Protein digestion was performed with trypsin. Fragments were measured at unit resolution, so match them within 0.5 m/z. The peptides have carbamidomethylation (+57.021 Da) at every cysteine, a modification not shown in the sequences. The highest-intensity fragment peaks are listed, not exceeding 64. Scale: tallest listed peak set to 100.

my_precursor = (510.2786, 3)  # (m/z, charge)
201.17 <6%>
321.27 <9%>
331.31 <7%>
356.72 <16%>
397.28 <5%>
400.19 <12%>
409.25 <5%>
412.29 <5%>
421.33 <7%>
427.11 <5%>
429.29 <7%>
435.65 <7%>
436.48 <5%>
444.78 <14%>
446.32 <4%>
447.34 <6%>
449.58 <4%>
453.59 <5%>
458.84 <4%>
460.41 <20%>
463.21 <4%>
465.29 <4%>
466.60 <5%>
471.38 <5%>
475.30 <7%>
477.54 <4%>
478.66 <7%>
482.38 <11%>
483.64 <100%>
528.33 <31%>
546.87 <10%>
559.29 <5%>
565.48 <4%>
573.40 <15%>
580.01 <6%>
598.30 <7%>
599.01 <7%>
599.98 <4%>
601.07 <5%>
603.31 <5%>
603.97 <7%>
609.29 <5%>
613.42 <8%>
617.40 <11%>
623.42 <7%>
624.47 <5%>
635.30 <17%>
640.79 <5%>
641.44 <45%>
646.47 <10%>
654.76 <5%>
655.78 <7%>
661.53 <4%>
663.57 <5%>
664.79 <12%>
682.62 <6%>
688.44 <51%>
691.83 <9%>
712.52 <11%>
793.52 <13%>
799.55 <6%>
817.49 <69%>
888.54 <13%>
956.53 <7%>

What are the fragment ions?
331.31 y3, 460.41 y4, 573.40 y5, 688.44 y6, 817.49 y7, 409.25 y7++, 888.54 y8, 444.78 y8++, 565.48 y10++, 601.07 y11++, 664.79 y12++, 201.17 b2, 400.19 b4, 528.33 b5, 641.44 b6, 321.27 b6++, 712.52 b7, 356.72 b7++, 421.33 b8++, 956.53 b9, 635.30 b12++, 691.83 b13++, 623.42 b6-H2O

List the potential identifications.
VTQAQLAEDIEALK
ID confidence: 99%
Runners-up: -

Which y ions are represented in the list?
y3, y4, y5, y6, y7, y8, y10, y11 and y12.

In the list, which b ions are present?
b2, b4, b5, b6, b7, b8, b9, b12 and b13.

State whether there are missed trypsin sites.
No missed cleavages.